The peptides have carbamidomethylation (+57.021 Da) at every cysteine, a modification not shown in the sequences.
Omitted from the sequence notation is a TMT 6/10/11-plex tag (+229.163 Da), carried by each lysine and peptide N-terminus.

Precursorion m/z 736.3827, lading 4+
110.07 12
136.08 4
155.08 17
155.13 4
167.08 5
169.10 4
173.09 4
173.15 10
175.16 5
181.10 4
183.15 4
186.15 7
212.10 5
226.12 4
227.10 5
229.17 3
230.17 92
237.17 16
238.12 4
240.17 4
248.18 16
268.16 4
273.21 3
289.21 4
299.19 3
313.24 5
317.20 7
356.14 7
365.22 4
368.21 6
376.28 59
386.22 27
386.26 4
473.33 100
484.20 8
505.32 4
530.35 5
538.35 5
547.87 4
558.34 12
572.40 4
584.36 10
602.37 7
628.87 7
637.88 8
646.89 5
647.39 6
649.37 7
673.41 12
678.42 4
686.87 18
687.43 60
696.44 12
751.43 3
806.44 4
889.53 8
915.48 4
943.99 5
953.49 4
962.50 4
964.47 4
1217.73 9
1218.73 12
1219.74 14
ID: SS(ph)PYGTLKPEEMSGPGLAEPK
Confidence in the match: 0.85
Modifications: phosphorylation on S2 | Molecular formula: C119[13C]12H212N26[15N]3O42PS | Calculated monoisotopic mass: 2941.5117 Da | Cleavages seen: 7 of 20 | Protein: Protein PRRC2B (PRRC2B, Q5JSZ5) | Protein positions: 1690-1710
Peak annotations: 376.28 y1, 473.33 y2, 237.17 y2++, 602.37 y3, 673.41 y4, 317.20 b1, 484.20 b2, 686.87 b8++, 584.36 y3-H2O, 386.22 b2-H3PO4, 637.88 b8-H3PO4++, 964.47 b13-H2O++, 289.21 a1, 212.10 internal GPG, 268.16 internal PGL, 356.14 internal PEE, 572.40 internal TLK, 889.53 internal PYGTLK, 136.08 imm. Y, 230.17 intact tag

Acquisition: Sample origin: Homo sapiens. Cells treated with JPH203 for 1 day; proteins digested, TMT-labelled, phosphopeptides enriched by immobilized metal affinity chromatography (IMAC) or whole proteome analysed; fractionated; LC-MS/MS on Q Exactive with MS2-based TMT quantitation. Sample conditions: strain: HuCCT1; material: biliary tract cancer cells; extract: IMAC phosphopeptide enrichment. Digestion enzyme: trypsin. The instrument in this experiment was Q Exactive.